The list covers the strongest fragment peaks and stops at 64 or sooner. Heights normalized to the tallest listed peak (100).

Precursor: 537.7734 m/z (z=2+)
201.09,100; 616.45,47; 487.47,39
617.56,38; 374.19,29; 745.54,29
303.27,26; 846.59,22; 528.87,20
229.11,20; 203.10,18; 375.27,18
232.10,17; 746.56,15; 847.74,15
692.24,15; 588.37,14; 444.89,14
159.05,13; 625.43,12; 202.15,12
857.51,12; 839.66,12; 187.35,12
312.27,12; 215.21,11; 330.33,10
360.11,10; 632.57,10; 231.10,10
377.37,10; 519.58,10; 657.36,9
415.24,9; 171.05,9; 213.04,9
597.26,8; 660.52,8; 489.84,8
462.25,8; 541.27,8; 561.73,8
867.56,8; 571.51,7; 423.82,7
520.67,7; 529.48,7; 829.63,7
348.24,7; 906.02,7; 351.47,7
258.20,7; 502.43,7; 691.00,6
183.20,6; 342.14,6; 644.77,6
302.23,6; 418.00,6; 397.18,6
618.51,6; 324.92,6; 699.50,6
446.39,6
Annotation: 201.09 a2 | 215.21 y2-NH3 | 229.11 b2 | 232.10 y2 | 302.23 a3 | 303.27 y3 | 312.27 b3-H2O | 330.33 b3 | 374.19 y4 | 423.82 y8²⁺ | 487.47 y5 | 528.87 prec-H2O²⁺ | 588.37 b5 | 616.45 y6 | 745.54 y7 | 746.56 y7+i | 829.63 y8-NH3 | 846.59 y8 | 847.74 y8+i
Best match: DLTEEIAAGR, 0.99
Modified residues: none | Formula: C44H75N13O18 | Mass error: -2.8 ppm | Bonds covered: 7 of 9 | Observed mass: 1073.532 Da | Residues whose order the peaks leave open: D1-L2, G9-R10

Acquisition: The sample was sourced from Methylorubrum extorquens PA1. The sample: strain: PA1; material: bacterial cells. The proteins were cleaved with trypsin. These are HCD spectra acquired on Orbitrap Fusion. Fragment tolerance: 0.5 m/z.